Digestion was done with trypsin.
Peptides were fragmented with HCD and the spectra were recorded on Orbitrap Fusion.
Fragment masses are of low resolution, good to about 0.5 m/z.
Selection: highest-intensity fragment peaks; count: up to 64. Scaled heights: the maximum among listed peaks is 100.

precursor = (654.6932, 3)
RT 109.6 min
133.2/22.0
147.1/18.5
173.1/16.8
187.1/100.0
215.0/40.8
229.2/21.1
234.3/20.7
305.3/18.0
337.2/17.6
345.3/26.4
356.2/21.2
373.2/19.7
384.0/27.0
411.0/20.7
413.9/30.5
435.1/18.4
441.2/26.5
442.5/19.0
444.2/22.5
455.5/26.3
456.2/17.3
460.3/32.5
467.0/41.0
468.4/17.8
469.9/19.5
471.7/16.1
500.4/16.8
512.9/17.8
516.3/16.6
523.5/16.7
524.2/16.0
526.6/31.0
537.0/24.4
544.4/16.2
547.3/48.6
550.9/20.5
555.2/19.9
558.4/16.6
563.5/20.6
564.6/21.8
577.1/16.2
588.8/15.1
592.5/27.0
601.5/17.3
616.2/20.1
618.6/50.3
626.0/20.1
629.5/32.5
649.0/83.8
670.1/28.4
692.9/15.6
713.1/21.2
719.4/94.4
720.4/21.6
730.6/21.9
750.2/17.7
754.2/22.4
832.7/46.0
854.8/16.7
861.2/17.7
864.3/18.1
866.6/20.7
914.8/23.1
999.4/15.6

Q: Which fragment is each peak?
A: 147.1 y1 +K; 234.3 y2 +S; 460.3 y4 +IL; 547.3 y5 +S; 618.6 y6 +A; 719.4 y7 +T; 832.7 y8 +I; 215.0 b2 +DV; 373.2 b4 +TG; 456.2 b5-H2O; 555.2 b6-H2O; 500.4 b10-H2O^2; 187.1 a2; 649.0 precursor-H2O^3; 720.4 y7 13C

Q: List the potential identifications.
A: DVTGTVESLDLITASILSK [almost certain]